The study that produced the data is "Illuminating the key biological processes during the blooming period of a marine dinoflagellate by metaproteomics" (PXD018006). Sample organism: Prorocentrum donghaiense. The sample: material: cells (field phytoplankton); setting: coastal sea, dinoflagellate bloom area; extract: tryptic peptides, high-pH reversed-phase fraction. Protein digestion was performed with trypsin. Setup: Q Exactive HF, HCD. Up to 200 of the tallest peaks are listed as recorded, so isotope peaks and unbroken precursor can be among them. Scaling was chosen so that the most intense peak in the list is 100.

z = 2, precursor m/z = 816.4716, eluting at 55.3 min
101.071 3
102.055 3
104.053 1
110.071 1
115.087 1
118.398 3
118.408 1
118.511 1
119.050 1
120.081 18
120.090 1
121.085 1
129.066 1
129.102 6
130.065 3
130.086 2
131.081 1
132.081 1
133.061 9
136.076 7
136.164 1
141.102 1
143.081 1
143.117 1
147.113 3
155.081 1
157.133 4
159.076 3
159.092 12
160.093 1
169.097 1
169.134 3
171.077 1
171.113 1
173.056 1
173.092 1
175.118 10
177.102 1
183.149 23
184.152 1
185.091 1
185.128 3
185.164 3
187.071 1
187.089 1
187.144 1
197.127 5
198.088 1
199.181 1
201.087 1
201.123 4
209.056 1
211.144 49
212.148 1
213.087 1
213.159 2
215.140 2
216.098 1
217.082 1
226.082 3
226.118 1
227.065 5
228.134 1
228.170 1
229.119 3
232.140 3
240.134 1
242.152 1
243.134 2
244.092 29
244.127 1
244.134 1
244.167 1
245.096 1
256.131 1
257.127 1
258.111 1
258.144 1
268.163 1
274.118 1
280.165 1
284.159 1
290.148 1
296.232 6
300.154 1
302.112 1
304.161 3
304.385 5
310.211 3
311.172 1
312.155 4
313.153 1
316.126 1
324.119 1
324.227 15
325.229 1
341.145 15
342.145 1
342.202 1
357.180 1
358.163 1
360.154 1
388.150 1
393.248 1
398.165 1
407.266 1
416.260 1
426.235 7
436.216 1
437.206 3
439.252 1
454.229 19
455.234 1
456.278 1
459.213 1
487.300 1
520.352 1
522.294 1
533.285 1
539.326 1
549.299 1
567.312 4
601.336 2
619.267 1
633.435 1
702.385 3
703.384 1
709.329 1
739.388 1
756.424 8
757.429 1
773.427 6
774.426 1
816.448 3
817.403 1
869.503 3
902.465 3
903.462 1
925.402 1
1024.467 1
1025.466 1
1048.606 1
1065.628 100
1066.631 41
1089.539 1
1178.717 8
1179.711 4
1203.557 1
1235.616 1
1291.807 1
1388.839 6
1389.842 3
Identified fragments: {"175.118": "y1", "304.161": "y2", "756.424": "y6", "869.503": "y7", "1065.628": "y9", "1178.717": "y10", "1388.839": "y12", "244.092": "b2", "341.145": "b3", "454.229": "b4", "567.312": "b5", "1048.606": "y9-NH3", "226.082": "b2-H2O", "227.065": "b2-NH3", "324.119": "b3-NH3", "436.216": "b4-H2O", "437.206": "b4-NH3", "549.299": "b5-H2O", "216.098": "a2", "313.153": "a3", "426.235": "a4", "169.134": "int(PV-CO)", "183.149": "int(PL-CO)", "185.164": "int(VL-CO)", "197.127": "int(PV)", "211.144": "int(PL)", "213.159": "int(VL)", "215.140": "int(LE-CO)", "226.118": "int(QP)", "243.134": "int(LE)", "310.211": "int(IPV)", "324.227": "int(PLI)", "407.266": "int(PVLP)", "520.352": "int(PLIPV)", "633.435": "int(PLIPVL)", "101.071": "Q immonium", "102.055": "E immonium", "184.152": "int(PL-CO) M+1", "212.148": "int(PL) M+1", "325.229": "int(PLI) M+1", "342.145": "b3 M+1", "455.234": "b4 M+1", "757.429": "y6 M+1", "1066.631": "y9 M+1", "1179.711": "y10 M+1", "1389.842": "y12 M+1"}
Top hit: DQPLIPVLPLLEER (confidence 0.99)
Theoretical neutral mass: 1630.9294 Da
Bond coverage: 8 of 13
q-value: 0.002
Protein: Exocyst complex component Sec8 (PCOR1329_LOCUS32712, A0ABN9SUI2)
Location: 268-281
Order not shown by the fragments: D1-Q2, P6-V7, P9-E12